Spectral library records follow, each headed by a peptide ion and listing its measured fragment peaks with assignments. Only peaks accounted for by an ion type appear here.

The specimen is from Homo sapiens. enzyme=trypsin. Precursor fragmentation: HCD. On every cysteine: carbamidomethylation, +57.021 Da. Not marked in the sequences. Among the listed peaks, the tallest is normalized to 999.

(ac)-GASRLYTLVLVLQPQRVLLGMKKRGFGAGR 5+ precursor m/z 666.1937
pk 136.076 41 "imm Y", pk 175.120 19 "y1", pk 185.165 104 "int LV-CO", pk 213.160 104 "int LV", pk 242.150 21 "int LQ", pk 387.202 76 "b7-H2O++", pk 396.207 85 "b7++", pk 414.210 23 "b4"
pk 443.743 134 "b8-H2O++", pk 452.749 76 "b8++", pk 502.283 147 "b9++", pk 527.295 61 "b5", pk 558.825 69 "b10++", pk 564.290 21 "y6", pk 582.823 55 "y11++", pk 608.359 18 "b11++"
pk 608.861 22 "b11++ 13C", pk 624.370 417 "y17+++", pk 639.366 66 "y12++", pk 690.357 95 "b6", pk 695.907 18 "y13++", pk 704.751 762 "y19+++", pk 737.774 818 "y20+++", pk 763.410 16 "a7"
pk 773.395 181 "b7-H2O", pk 775.471 999 "y21+++", pk 791.406 318 "b7", pk 808.492 336 "y22+++", pk 846.187 62 "y23+++", pk 876.496 56 "a8", pk 879.863 16 "y24+++", pk 880.202 40 "y24+++ 13C"
pk 886.474 17 "b8-H2O", pk 904.491 556 "b8", pk 927.542 34 "y17-NH3++", pk 928.039 42 "y17-NH3++ 13C", pk 975.565 35 "a9", pk 1003.559 359 "b9", pk 1116.644 138 "b10", pk 1215.719 28 "b11"
Probability: 0.99

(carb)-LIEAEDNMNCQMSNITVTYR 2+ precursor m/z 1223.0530
pk 201.123 109 "int TV", pk 215.139 61 "int IT", pk 228.134 133 "int NI", pk 243.134 69 "int IE", pk 270.181 113 "b2", pk 315.167 59 "int SNI", pk 338.180 66 "y2", pk 399.225 204 "b3"
pk 439.230 999 "y3", pk 538.301 171 "y4", pk 599.296 59 "b5", pk 639.349 472 "y5", pk 752.428 133 "y6", pk 866.466 117 "y7", pk 953.501 284 "y8", pk 959.420 193 "b8"
pk 1084.548 127 "y9", pk 1212.611 140 "y10", pk 1372.632 188 "y11", pk 1468.689 58 "y12-H2O", pk 1486.680 345 "y12", pk 1617.741 151 "y13", pk 1618.740 179 "y13 13C", pk 1731.775 57 "y14"
pk 1732.768 70 "y14 13C"
Probability: 0.99